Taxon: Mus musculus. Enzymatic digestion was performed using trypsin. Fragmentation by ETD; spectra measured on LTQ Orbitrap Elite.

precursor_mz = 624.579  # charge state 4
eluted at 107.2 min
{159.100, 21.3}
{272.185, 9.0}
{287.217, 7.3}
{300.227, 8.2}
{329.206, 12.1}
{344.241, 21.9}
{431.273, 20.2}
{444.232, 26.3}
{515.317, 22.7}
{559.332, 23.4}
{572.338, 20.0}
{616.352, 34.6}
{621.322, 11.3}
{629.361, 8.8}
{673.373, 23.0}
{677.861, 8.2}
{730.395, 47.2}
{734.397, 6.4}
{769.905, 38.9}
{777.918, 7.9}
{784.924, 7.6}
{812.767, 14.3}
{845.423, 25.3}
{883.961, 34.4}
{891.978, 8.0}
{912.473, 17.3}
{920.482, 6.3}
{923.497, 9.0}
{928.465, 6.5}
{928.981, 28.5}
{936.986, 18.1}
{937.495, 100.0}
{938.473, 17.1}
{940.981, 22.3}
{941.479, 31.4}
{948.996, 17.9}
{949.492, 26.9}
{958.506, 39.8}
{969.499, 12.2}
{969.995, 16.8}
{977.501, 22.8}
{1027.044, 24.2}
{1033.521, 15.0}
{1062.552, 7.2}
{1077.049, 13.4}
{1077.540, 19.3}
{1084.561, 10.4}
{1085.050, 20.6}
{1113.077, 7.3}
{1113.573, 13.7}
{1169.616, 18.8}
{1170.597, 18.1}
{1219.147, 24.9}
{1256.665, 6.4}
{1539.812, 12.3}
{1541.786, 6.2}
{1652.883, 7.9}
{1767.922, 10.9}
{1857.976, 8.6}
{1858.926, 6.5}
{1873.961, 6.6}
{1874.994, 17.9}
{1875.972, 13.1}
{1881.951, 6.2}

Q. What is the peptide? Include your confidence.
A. RLGSQGGGDLSPLELADVNRDGLR
Est. probability: 99%

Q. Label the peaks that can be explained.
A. {"159.10": "z1", "272.19": "z2", "329.21": "z3", "444.23": "z4", "928.47": "z8", "621.32": "z11++", "677.86": "z12++", "769.91": "z14++", "883.96": "z16++", "912.47": "z17++", "940.98": "z18++", "969.50": "z19++", "1033.52": "z20++", "1077.05": "z21++", "287.22": "c2", "344.24": "c3", "431.27": "c4", "559.33": "c5", "616.35": "c6", "673.37": "c7", "730.40": "c8", "845.42": "c9", "958.51": "c10", "784.92": "c16++", "891.98": "c18++", "949.00": "c19++", "1027.04": "c20++", "1084.56": "c21++", "1113.08": "c22++", "1169.62": "c23++", "1539.81": "z14+H", "1767.92": "z16+H", "941.48": "z18++ iso1", "949.49": "c19++ iso1", "970.00": "z19++ iso1", "1113.57": "c22++ iso1"}